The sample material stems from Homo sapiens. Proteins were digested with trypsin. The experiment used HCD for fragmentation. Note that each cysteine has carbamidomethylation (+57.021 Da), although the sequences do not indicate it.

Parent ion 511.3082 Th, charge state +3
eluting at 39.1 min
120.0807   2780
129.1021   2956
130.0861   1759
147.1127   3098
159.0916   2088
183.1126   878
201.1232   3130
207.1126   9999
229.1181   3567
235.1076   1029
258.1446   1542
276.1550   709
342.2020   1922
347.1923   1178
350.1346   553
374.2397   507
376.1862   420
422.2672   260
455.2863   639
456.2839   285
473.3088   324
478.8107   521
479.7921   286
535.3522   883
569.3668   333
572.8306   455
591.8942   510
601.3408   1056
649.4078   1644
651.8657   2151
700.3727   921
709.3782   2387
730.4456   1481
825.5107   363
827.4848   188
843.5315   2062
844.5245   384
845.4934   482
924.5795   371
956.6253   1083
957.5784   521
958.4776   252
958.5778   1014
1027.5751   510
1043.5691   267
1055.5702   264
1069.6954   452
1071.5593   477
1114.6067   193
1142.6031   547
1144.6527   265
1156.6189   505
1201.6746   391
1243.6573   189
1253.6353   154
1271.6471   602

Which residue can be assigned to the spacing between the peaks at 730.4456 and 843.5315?
The gap comes to 113.0859. The residue that fits is leucine or isoleucine (L/I), residue mass 113.0841.

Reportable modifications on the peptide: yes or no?
Modifications to report: none.

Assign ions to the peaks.
147.1127 y1
374.2397 y3
473.3088 y4
730.4456 y6
843.5315 y7
422.2672 y7++
478.8107 y8++
1069.6954 y9
535.3522 y9++
591.8942 y10++
649.4078 y11++
235.1076 b2
350.1346 b3
129.1021 y1-H2O
130.0861 y1-NH3
258.1446 y2-NH3
456.2839 y4-NH3
207.1126 a2
201.1232 internal DL-CO
229.1181 internal DL
342.2020 internal DLL
376.1862 internal FDL
455.2863 internal DLLI
120.0807 F immonium

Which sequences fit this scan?
SFDLLILKEVVQK [99%]

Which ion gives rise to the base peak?
m/z 207.1126 is due to a2, that is, the first 2 residues (SF), charge 1+, minus CO.